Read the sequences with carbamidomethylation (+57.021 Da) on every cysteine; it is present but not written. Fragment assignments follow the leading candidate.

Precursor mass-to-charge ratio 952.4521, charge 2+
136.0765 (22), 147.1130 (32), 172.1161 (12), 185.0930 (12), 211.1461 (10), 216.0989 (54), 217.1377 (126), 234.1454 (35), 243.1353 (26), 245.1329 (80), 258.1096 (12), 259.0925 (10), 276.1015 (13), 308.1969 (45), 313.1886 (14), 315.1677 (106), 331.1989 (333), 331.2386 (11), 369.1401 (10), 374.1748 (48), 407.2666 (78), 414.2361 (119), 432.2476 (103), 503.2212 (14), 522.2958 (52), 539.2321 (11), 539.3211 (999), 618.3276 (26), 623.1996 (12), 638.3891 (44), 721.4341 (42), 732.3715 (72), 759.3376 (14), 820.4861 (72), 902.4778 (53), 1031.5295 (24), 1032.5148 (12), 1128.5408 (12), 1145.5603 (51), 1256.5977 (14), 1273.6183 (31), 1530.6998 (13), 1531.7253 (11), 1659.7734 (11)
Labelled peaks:
147.1130 → y1
234.1454 → y2
331.1989 → y3
432.2476 → y4
618.3276 → y5
732.3715 → y6
902.4778 → y8
1031.5295 → y9
1145.5603 → y10
1273.6183 → y11
1659.7734 → y14
245.1329 → b2
374.1748 → b3
503.2212 → b4
759.3376 → b6
313.1886 → y3-H2O
414.2361 → y4-H2O
1128.5408 → y10-NH3
1256.5977 → y11-NH3
217.1377 → a2
185.0930 → int. PS
243.1353 → int. LE
258.1096 → int. EQ
259.0925 → int. EE
Possible peptides: {"MLEEQQNEGINWTPSK": "almost certain"}
Modified residues: none
Chemical formula: C81H126N22O29S
Monoisotopic mass: 1902.8782 Da
Precursor mass error: +6.0 ppm
Explained intensity: 44%
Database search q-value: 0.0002
From protein: deoxyhypusine synthase (NEMVEDRAFT_v1g172583, A7SNR4)
Residues: 190-205
Organism: Nematostella vectensis
Residues whose order the peaks leave open: M1-L2, G9-I10

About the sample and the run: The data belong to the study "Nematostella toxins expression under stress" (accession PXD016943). This sample is of Nematostella vectensis origin. The protease used was trypsin. Which instrument and fragmentation? Q Exactive and HCD.